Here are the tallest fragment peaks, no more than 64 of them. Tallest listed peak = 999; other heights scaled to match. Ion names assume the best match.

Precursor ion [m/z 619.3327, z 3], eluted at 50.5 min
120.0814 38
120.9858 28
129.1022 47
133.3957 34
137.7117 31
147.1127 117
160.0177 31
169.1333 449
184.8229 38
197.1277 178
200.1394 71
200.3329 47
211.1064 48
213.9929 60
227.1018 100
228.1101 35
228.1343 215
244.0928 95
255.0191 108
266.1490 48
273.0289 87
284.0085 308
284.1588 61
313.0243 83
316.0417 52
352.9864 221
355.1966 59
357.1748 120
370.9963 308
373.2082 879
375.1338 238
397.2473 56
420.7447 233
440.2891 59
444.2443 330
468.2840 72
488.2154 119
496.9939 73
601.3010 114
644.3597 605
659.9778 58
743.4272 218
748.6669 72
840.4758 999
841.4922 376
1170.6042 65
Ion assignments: y1 147.1127; y3 373.2082; y4 444.2443; y6 644.3597; y7 743.4272; y8 840.4758; y8²⁺ 420.7447; b2 228.1343; b3 357.1748; b4 488.2154; b5 601.3010; y1-H2O 129.1022; y3-H2O 355.1966; y9-H2O²⁺ 468.2840; b2-NH3 211.1064; a2 200.1394; PV-CO internal 169.1333; PV internal 197.1277; PE internal 227.1018; NE internal 244.0928; PVS-H2O internal 266.1490; PVS internal 284.1588; NEM internal 375.1338
Best match: INEMLSTNLPVSLAPEK (high, 99%)
Modifications: none
Elemental formula: C81H138N20O27S
Monoisotopic mass: 1854.9761 Da
Precursor mass error: +0.1 ppm
Matched intensity: 70%
Cleavages seen: 10 of 16
Protein match: Spermatogenic leucine zipper protein 1 (SPZ1, Q9BXG8)
Taxon: Homo sapiens
Order not shown by the fragments: I1-N2, S6-L9, S12-L13, P15-E16

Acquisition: Sample origin: Homo sapiens. Enzyme used for proteolysis: trypsin. Dissociation method: HCD.